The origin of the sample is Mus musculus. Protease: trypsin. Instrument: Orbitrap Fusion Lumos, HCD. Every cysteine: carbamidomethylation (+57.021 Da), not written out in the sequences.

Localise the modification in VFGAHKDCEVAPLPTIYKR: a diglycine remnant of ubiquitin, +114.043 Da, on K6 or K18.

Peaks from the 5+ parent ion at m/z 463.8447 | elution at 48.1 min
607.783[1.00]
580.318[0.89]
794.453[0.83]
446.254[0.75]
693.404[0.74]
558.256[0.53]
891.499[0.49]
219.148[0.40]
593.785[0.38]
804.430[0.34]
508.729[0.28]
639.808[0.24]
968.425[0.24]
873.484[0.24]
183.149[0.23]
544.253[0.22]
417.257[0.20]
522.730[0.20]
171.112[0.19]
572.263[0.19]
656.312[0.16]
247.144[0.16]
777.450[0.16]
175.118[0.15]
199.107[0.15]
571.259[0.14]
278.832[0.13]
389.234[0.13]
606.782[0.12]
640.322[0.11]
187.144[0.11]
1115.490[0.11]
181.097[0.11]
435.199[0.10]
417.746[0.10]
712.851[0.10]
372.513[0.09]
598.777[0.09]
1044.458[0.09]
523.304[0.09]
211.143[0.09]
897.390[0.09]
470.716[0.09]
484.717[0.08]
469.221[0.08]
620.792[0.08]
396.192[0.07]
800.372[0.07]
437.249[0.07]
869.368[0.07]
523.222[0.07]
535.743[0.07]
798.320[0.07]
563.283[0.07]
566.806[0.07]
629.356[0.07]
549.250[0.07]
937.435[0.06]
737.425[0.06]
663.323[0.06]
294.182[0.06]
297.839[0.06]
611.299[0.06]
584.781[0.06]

Judged by y3 at 580.318, b11(2+) at 607.783 and y5 at 794.453, the fit is to K18 and not to K6. Modified at K18: VFGAHKDCEVAPLPTIYK(gg)R.

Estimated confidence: 0.99
Peak labels: internal-VA = 171.11; y1 = 175.12; internal-PT-18 = 181.10; internal-PL-28 = 183.15; internal-PT = 199.11; internal-PL = 211.14; a2 = 219.15; b2 = 247.14; y6(3+) = 297.84; y2 = 417.26; y6-18(2+) = 437.25; y6(2+) = 446.25; b9(2+) = 522.73; y3-17 = 563.28; b10(2+) = 572.26; y3 = 580.32; b11-18(2+) = 598.78; b11(2+) = 607.78; b12(2+) = 656.31; y4 = 693.40; b13(2+) = 712.85; y5 = 794.45; y6-18 = 873.48; y6 = 891.50; b8-18 = 897.39; b9 = 1044.46